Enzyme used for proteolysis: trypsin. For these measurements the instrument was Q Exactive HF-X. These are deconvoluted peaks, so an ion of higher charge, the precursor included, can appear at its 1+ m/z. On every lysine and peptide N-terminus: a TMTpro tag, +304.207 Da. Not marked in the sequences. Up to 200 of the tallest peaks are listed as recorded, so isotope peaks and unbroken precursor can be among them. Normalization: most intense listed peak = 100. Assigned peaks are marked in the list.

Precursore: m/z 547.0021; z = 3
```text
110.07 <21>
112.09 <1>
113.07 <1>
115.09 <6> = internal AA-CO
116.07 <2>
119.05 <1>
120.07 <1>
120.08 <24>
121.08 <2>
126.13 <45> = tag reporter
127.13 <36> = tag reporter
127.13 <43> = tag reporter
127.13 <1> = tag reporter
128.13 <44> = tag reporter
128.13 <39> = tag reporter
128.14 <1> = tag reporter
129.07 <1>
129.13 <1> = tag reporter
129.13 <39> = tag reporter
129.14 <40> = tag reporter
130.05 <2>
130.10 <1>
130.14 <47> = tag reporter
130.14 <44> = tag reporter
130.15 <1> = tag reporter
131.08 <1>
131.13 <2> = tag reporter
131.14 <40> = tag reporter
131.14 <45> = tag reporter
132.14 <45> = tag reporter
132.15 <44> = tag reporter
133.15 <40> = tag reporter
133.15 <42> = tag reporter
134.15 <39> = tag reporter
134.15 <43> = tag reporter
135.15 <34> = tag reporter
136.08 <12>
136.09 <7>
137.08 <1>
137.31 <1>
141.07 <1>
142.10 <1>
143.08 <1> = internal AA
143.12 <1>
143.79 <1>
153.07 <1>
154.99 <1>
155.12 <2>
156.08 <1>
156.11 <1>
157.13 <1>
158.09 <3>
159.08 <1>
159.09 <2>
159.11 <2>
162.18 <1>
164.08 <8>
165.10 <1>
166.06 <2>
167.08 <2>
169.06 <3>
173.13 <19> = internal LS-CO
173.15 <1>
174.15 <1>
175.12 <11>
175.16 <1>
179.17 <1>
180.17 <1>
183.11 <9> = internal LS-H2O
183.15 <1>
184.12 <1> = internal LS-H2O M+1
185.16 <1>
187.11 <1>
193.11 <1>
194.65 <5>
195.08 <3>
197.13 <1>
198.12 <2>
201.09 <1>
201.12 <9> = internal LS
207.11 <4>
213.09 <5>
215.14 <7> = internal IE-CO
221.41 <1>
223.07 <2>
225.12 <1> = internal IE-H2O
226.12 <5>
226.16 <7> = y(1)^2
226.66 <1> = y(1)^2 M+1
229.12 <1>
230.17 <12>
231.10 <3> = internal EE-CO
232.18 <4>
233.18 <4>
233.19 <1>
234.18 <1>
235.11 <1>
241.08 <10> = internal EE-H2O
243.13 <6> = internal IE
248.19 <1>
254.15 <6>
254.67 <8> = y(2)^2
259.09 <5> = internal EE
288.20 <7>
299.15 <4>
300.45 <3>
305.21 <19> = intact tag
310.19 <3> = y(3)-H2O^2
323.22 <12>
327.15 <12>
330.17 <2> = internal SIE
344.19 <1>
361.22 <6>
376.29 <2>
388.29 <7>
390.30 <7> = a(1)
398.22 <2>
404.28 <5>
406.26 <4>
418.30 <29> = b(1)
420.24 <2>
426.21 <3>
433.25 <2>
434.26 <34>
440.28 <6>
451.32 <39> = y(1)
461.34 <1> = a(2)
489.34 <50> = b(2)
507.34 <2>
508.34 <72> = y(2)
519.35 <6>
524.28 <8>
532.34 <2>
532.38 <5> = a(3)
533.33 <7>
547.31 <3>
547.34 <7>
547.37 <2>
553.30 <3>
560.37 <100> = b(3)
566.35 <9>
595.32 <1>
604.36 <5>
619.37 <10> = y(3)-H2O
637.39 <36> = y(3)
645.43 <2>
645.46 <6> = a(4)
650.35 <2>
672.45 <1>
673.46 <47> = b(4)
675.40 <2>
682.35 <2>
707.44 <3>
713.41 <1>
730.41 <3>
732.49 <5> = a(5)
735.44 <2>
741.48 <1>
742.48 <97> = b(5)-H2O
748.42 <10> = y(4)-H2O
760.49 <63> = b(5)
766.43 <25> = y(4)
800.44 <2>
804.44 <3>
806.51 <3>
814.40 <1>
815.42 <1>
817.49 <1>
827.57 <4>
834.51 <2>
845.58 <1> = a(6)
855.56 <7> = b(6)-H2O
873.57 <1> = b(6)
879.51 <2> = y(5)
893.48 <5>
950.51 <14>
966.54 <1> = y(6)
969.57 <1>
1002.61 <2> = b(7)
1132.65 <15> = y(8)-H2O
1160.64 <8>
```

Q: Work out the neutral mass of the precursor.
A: 1637.984 Da, calculated as (m/z − 1.00728) × 3.

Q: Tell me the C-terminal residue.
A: Lysine (K)

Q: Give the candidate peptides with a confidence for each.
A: LAALSIEEGK, confident, 99%

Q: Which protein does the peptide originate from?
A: Laminin subunit alpha-4 (LAMA4, Q16363), residues 286 to 295.